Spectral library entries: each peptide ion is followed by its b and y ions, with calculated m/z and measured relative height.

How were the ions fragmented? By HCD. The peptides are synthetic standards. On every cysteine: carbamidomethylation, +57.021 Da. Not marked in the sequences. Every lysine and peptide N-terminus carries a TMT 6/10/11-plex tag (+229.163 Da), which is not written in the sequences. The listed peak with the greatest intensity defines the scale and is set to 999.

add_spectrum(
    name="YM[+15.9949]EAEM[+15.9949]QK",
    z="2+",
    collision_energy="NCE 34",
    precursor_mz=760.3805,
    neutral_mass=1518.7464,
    mz=[376.2757, 393.2336, 504.3343, 540.2689, 651.3697, 669.3115, 740.3486, 780.4123, 851.4494, 869.3912, 980.4920, 1127.5275],
    intensity=[639, 999, 350, 240, 310, 320, 200, 180, 260, 270, 110, 100],
    annotation=["y1", "b1", "y2", "b2", "y3", "b3", "b4", "y4", "y5", "b5", "y6", "y7"]
)

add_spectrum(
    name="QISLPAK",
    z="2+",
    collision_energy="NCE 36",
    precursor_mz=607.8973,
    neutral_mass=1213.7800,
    mz=[358.2288, 376.2757, 447.3128, 471.3128, 544.3656, 558.3448, 657.4497, 671.4290, 744.4817, 768.4817, 839.5188, 857.5658],
    intensity=[559, 240, 50, 260, 999, 440, 150, 430, 330, 10, 40, 250],
    annotation=["b1", "y1", "y2", "b2", "y3", "b3", "y4", "b4", "y5", "b5", "b6", "y6"]
)

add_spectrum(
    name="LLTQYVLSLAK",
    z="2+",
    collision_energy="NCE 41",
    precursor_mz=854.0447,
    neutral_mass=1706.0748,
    mz=[343.2543, 376.2757, 447.3128, 456.3383, 557.3860, 560.3969, 647.4290, 685.4446, 760.5130, 848.5079, 859.5814, 947.5764, 1022.6448, 1060.6604, 1147.6924, 1150.7034, 1251.7510, 1331.8136, 1364.8351],
    intensity=[999, 509, 450, 589, 380, 220, 410, 589, 330, 549, 180, 320, 120, 160, 90, 50, 60, 20, 30],
    annotation=["b1", "y1", "y2", "b2", "b3", "y3", "y4", "b4", "y5", "b5", "y6", "b6", "y7", "b7", "b8", "y8", "y9", "b10", "y10"]
)

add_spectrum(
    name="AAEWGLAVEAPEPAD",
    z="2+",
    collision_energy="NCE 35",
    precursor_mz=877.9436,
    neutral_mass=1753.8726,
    mz=[205.0819, 301.2073, 302.1347, 372.2444, 431.1772, 501.2870, 528.2300, 599.2672, 687.3663, 744.3878, 857.4719, 928.5090, 1027.5774, 1156.6200, 1227.6571, 1453.7524],
    intensity=[90, 90, 999, 60, 20, 200, 120, 40, 130, 310, 330, 420, 190, 230, 120, 20],
    annotation=["y2", "b1", "y3", "b2", "y4", "b3", "y5", "y6", "b4", "b5", "b6", "b7", "b8", "b9", "b10", "b12"]
)